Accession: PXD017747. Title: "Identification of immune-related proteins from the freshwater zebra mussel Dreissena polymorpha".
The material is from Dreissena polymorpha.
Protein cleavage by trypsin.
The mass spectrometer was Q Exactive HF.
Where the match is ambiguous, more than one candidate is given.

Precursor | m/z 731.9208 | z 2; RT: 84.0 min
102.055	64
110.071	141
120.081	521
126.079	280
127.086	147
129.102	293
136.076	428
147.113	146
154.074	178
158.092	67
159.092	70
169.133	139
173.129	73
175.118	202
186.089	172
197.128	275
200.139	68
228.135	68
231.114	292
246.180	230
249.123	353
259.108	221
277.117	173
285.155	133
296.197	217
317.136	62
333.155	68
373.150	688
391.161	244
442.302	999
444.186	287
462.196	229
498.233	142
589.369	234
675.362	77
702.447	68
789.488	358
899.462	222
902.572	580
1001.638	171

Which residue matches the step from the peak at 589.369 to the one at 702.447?
The gap comes to 113.078. The residue that fits is leucine or isoleucine (L/I), residue mass 113.084.

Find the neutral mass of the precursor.
Result 1461.827 Da; calc: (m/z − 1.00728) × 2.

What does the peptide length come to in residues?
Number of residues: 13.

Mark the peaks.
{"y1": 147.113, "y2": 246.180, "y4": 442.302, "y5": 589.369, "y6": 702.447, "y7": 789.488, "y8": 902.572, "y9": 1001.638, "b2": 277.117, "b3": 391.161, "b4": 462.196, "y1-18": 129.102, "b2-18": 259.108, "b3-18": 373.150, "b4-18": 444.186, "a1": 102.055, "a2": 249.123, "int. NA-28": 158.092, "int. PV-28": 169.133, "int. NA": 186.089, "int. PV": 197.128, "int. NAV": 285.155, "int. PVV": 296.197, "int. FNA": 333.155, "immonium F": 120.081}

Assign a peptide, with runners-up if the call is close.
EFNAVLSIFPVVK
Probability: 99%
Next best: nothing close

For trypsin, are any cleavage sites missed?
No missed sites.

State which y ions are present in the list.
y1, y2, y4, y5, y6, y7, y8 and y9.

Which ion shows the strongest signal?
The identity of the m/z 442.302 peak is y4: the last 4 residues (PVVK), charge 1+.

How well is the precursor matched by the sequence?
Computed m/z 731.9189, giving +2.7 ppm error.